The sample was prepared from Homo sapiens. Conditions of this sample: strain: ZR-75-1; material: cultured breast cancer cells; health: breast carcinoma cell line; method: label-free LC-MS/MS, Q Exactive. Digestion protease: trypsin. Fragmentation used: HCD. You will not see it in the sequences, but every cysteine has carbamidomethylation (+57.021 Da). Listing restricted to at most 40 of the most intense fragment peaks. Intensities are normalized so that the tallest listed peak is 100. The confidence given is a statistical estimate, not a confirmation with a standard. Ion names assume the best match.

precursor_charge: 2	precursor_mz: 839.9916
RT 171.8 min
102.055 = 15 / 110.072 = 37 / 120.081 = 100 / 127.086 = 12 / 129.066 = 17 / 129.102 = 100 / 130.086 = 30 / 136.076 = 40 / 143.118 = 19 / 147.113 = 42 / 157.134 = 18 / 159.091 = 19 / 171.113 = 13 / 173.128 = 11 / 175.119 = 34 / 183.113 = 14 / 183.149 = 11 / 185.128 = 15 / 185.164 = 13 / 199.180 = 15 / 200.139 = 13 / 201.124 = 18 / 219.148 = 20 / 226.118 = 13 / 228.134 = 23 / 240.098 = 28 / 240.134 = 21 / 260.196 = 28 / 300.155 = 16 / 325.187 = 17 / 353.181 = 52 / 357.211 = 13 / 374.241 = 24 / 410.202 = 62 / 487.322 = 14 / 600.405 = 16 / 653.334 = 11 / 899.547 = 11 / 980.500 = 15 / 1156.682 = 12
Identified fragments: 147.113 [y1 +K], 260.196 [y2 +L], 374.241 [y3 +N], 487.322 [y4 +L], 600.405 [y5 +L], 899.547 [y8 +EAV], 1156.682 [y10 +EK], 240.098 [b2 +[Gln->pyro-Glu]-QQ], 353.181 [b3 +L], 410.202 [b4 +G], 980.500 [b9], 129.102 [y1-H2O], 130.086 [y1-NH3], 357.211 [y3-NH3], 325.187 [a3], 300.155 [internal GIE], 102.055 [imm E]
Possible identities:
* [Gln->pyro-Glu]-QQLGIEKEAVLLNLK (high)
PTMs: cyclisation to pyroglutamate on the N-terminus; Molecular formula: C76H131N19O23; Theoretical neutral mass: 1677.9665 Da; Precursor error: +1.3 ppm; Intensity explained: 49%; Taxon: Homo sapiens; Measured neutral mass: 1677.969 Da